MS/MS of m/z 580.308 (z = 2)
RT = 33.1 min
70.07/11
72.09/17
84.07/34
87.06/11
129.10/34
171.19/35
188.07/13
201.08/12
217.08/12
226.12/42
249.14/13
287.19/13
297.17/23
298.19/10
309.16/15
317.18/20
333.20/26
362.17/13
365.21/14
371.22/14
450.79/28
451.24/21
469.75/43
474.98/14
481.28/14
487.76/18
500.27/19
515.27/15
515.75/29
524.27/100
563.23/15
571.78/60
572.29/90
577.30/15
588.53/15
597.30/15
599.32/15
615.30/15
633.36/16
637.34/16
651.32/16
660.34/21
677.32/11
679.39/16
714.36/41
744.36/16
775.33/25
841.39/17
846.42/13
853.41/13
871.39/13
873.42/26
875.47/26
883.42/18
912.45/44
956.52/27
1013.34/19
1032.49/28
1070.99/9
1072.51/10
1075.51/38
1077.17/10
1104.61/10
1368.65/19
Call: KELEALMPSAA
Probability: 50%
Runners-up: KELEDVNKW-(amid) [5%]
More than one peptide fits the precursor and some of the fragments.
Observed mass: 1158.601 Da
Fragment annotation, assuming the first:
70.07/11 "n/a"
72.09/17 "n/a"
84.07/34 "n/a"
87.06/11 "n/a"
129.10/34 "n/a"
171.19/35 "n/a"
188.07/13 "n/a"
201.08/12 "n/a"
217.08/12 "n/a"
226.12/42 "n/a"
249.14/13 "n/a"
287.19/13 "n/a"
297.17/23 "n/a"
298.19/10 "n/a"
309.16/15 "n/a"
317.18/20 "n/a"
333.20/26 "n/a"
362.17/13 "n/a"
365.21/14 "n/a"
371.22/14 "b3"
450.79/28 "n/a"
451.24/21 "n/a"
469.75/43 "n/a"
474.98/14 "n/a"
481.28/14 "n/a"
487.76/18 "n/a"
500.27/19 "b4"
515.27/15 "n/a"
515.75/29 "n/a"
524.27/100 "n/a"
563.23/15 "n/a"
571.78/60 "n/a"
572.29/90 "n/a"
577.30/15 "n/a"
588.53/15 "n/a"
597.30/15 "n/a"
599.32/15 "n/a"
615.30/15 "n/a"
633.36/16 "n/a"
637.34/16 "n/a"
651.32/16 "n/a"
660.34/21 "y7"
677.32/11 "n/a"
679.39/16 "n/a"
714.36/41 "n/a"
744.36/16 "n/a"
775.33/25 "n/a"
841.39/17 "n/a"
846.42/13 "n/a"
853.41/13 "n/a"
871.39/13 "n/a"
873.42/26 "n/a"
875.47/26 "n/a"
883.42/18 "n/a"
912.45/44 "n/a"
956.52/27 "n/a"
1013.34/19 "n/a"
1032.49/28 "n/a"
1070.99/9 "n/a"
1072.51/10 "n/a"
1075.51/38 "n/a"
1077.17/10 "n/a"
1104.61/10 "n/a"
1368.65/19 "n/a"

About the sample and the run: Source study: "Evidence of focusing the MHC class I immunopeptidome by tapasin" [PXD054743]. Biological source: Homo sapiens. The sample: strain: LCL 721.220; material: B-lymphoblast cell line; genotype: HLA-B*44:05 with tapasin; extract: MHC class I immunoaffinity purified peptides, acid eluted; fraction: 4. No protease digestion was performed before the peptides were measured. Instrument: TripleTOF 5600.